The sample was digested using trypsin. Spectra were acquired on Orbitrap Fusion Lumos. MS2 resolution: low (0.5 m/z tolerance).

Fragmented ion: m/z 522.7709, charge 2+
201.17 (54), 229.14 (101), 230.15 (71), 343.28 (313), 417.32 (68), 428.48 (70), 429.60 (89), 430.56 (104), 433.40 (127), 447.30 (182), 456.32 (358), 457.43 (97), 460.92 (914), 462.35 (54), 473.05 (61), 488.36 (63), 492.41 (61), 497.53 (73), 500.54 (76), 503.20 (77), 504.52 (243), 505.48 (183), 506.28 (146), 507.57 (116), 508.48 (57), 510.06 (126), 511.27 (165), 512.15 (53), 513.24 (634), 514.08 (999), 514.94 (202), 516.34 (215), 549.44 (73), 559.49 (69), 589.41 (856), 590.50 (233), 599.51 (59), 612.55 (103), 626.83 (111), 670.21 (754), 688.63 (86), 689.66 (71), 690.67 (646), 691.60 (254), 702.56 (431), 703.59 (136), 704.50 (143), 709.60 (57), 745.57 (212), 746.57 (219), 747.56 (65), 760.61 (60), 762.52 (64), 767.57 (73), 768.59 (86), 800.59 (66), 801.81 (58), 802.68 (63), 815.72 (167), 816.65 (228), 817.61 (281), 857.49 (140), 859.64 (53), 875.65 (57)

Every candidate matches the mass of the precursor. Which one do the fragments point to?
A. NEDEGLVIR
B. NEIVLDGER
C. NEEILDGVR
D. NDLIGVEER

Answer: D

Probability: 95%
Peak annotations:
514.08 → precursor-H2O(2+)
589.41 → y5
513.24 → b5
702.56 → y6
456.32 → b4
343.28 → b3
590.50 → y5 iso1
815.72 → y7
703.59 → y6 iso1
433.40 → y3
612.55 → b6
457.43 → b4 iso1